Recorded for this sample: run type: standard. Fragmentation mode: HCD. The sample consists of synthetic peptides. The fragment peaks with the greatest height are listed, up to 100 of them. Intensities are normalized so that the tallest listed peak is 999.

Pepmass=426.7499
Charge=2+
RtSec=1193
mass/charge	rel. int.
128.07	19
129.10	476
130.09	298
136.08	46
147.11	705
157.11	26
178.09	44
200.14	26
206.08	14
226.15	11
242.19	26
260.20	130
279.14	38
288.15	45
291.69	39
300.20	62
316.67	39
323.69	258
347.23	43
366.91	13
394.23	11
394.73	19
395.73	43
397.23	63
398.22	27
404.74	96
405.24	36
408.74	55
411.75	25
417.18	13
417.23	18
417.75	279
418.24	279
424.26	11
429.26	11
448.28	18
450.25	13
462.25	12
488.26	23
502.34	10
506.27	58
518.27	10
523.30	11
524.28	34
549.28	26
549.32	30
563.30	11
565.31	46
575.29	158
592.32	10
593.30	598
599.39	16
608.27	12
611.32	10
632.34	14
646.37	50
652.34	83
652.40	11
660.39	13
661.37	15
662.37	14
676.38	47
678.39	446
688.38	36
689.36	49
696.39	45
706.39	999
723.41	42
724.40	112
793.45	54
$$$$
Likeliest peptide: RFTTSLK
Chance of being right: 0.99
Not ruled out: -
PTMs: none | Elemental formula: C38H65N11O11 | Error: -1.5 ppm | Matched intensity: 74% | Cleavages seen: 6 of 6 | Measured neutral mass: 851.485 Da
Marked peaks:
ion	m/z
y1-H2O	129.10
y1-NH3	130.09
y1	147.11
y2-H2O	242.19
y2	260.20
b5-H2O(2+)	288.15
y3	347.23
precursor-H2O(2+)	417.75
precursor-NH3(2+)	418.24
y4	448.28
b4-H2O	488.26
b4	506.27
y5	549.32
a5	565.31
b5-H2O	575.29
b5	593.30
a6	678.39
b6-H2O	688.38
b6-NH3	689.36
y6	696.39
b6	706.39